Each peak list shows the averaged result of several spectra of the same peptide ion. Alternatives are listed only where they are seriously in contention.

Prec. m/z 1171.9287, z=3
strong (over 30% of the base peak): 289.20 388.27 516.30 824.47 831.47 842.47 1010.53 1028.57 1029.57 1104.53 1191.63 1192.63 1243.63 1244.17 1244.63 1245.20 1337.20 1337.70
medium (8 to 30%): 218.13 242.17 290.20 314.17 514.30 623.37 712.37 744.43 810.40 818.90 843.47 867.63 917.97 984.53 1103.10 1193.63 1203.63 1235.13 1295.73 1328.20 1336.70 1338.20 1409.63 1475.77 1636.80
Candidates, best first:
1. LAETVSQLWPALQELAQC[Carbamidomethyl]GNLSC[Carbamidomethyl]LSDLQVAAK: strong
Mods: carbamidomethylation on C18 and carbamidomethylation on C23
Formula: C152H249N41O50S2
Calculated monoisotopic mass: 3512.7643 Da
Cleavages seen: 15 of 31
Order not shown by the fragments: L1-E3, T4-V5, S6-L8, P10-L12, Q13-L15, A16-C18, G19-L21, C23-L24, D26-L27, A31-K32
Assignments: 218.13 y(2), 289.20 y(3), 388.27 y(4), 516.30 y(5), 744.43 y(7), 831.47 y(8), 1104.53 y(10), 1191.63 y(11), 1475.77 y(14), 917.97 y(17)^2, 1103.10 y(20)^2, 1243.63 y(23)^2, 1336.70 y(24)^2, 314.17 b(3), 514.30 b(5), 842.47 b(8), 1028.57 b(9), 712.37 b(7)-NH3, 824.47 b(8)-H2O, 1010.53 b(9)-H2O, 843.47 b(8) isotope, 1029.57 b(9) isotope, 1192.63 y(11) isotope

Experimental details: The sample analysed here came from Rattus norvegicus. The technique used to fragment the peptides was CID. Fragment masses are of low resolution, good to about 0.5 m/z.